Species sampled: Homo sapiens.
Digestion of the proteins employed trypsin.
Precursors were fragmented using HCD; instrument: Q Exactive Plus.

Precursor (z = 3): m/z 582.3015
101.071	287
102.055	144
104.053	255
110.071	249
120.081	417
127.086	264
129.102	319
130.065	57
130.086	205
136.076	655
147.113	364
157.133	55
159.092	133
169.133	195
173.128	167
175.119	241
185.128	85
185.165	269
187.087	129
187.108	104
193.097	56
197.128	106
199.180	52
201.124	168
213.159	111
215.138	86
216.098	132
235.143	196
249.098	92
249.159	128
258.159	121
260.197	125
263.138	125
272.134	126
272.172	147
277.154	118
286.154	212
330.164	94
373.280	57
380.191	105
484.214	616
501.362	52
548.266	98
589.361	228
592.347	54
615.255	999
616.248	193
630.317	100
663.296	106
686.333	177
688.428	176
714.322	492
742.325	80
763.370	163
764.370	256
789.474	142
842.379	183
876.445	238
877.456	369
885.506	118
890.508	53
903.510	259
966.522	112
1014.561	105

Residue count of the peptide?
Peptide length = 15 residues.

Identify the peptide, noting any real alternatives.
RDPDMVQNTVSELIK (firm)

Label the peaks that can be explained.
imm Q (101.071); imm E (102.055); imm M (104.053); y1-H2O (129.102); y1-NH3 (130.086); y1 (147.113); y2 (260.197); b2 (272.134); internal SEL (330.164); y3 (373.280); b4 (484.214); y5 (589.361); b5 (615.255); a6 (686.333); y6 (688.428); b6 (714.322); y7 (789.474); b7 (842.379); y8-H2O (885.506); y8 (903.510)